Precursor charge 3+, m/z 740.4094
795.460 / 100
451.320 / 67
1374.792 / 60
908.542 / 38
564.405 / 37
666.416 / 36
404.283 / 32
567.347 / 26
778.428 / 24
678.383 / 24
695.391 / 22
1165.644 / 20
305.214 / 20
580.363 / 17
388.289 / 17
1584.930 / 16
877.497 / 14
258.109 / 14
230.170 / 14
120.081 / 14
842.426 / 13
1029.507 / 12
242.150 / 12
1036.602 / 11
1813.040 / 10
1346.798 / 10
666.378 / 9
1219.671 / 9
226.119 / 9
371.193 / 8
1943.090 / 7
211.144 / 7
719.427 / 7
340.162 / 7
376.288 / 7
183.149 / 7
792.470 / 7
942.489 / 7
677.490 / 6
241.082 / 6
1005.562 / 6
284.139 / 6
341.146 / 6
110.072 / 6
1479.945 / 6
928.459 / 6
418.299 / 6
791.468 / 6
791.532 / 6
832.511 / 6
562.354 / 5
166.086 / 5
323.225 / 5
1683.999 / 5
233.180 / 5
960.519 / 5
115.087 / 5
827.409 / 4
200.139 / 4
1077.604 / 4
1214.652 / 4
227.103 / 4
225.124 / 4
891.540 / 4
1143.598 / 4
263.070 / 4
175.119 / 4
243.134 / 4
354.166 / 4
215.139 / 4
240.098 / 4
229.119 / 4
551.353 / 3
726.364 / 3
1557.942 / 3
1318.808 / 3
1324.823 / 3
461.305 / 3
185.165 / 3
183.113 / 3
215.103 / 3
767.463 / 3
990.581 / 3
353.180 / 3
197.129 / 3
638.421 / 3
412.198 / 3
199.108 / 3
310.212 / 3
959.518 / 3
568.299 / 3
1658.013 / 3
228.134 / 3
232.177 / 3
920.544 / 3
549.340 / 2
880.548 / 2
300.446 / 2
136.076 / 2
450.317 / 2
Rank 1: [+304.2071]-VYVELQELVM[+15.9949]DEK[+304.2071]
Estimated probability: 99%
Competing matches: none in contention
Modified residues: a TMTpro tag on the N-terminus, oxidation on M10 and a TMTpro tag on K13
Elemental formula: C87[13C]14H165N17[15N]4O31S
Explained intensity: 47%
Cleavages seen: 11 of 12
Protein match: Band 3 anion transport protein (SLC4A1, P02730)
Protein positions: 57-69
Organism: Homo sapiens
Precursor neutral mass: 2218.206 Da
Residues whose order the peaks leave open: L8-V9
Annotation:
m/z 136.076: imm. Y
m/z 305.214: cleaved tag
m/z 353.180: internal ELQ-18
m/z 371.193: internal ELQ
m/z 376.288: a1
m/z 404.283: b1
m/z 451.320: y1
m/z 549.340: b2-18
m/z 562.354: y2-18
m/z 567.347: b2
m/z 580.363: y2
m/z 638.421: a3
m/z 666.416: b3
m/z 695.391: y3
m/z 767.463: a4
m/z 778.428: y4-64
m/z 795.460: b4
m/z 842.426: y4
m/z 877.497: y5-64
m/z 880.548: a5
m/z 908.542: b5
m/z 990.581: y6-64
m/z 1036.602: b6
m/z 1165.644: b7

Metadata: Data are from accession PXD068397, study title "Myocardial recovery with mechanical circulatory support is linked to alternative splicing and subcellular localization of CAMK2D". In terms of species, the sample is from Homo sapiens. enzyme=trypsin. Note that the instrument was Q Exactive HF-X. Processing: isotope clusters collapsed and converted to charge 1; other peaks left as measured.